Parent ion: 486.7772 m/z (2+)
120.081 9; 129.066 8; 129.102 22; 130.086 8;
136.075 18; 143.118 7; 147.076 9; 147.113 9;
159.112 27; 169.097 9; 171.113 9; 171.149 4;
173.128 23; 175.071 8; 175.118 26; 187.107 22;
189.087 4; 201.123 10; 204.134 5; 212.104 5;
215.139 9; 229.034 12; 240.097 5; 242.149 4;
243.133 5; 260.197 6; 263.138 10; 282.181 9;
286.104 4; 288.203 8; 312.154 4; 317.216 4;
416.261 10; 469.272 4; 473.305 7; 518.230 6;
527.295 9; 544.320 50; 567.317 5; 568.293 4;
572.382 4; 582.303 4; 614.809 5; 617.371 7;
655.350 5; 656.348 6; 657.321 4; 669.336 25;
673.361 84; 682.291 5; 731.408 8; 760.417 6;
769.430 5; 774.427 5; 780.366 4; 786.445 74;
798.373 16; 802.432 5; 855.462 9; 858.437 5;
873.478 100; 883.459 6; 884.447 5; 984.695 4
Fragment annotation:
y(7) 873.478
y(5) 673.361
y(6) 786.445
y(4) 544.320
a(2) 159.112
y(1) 175.118
internal SL-CO 173.128
b(2) 187.107
internal SL 201.123
y(3) 416.261
internal LE-CO 215.139
b(2)-H2O 169.097
b(3)-H2O 282.181
y(4)-NH3 527.295
y(7)-H2O 855.462
y(2) 288.203
internal LE 243.133
y(5)-H2O 655.350
internal QL 242.149
Ranking:
1. VSLEQQLR (prob. 0.99)
Mods: none
Monoisotopic mass: 971.5400 Da
Matched intensity: 60%
Cleavages seen: 7 of 7
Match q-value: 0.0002
Protein match: Tyrosine-protein phosphatase non-receptor type 23 (PTPN23, Q9H3S7)
Location: 571-578
Stretches of unproven order: none

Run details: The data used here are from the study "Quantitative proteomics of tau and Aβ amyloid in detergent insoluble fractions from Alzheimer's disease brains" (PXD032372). Source species: Homo sapiens. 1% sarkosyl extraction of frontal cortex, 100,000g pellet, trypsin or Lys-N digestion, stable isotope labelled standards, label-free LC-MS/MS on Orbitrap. Sample details: material: frontal cortex; clinical group: Alzheimer's disease. The protease used was trypsin. Mass spectrometer: Orbitrap Eclipse. Fragmentation method: HCD.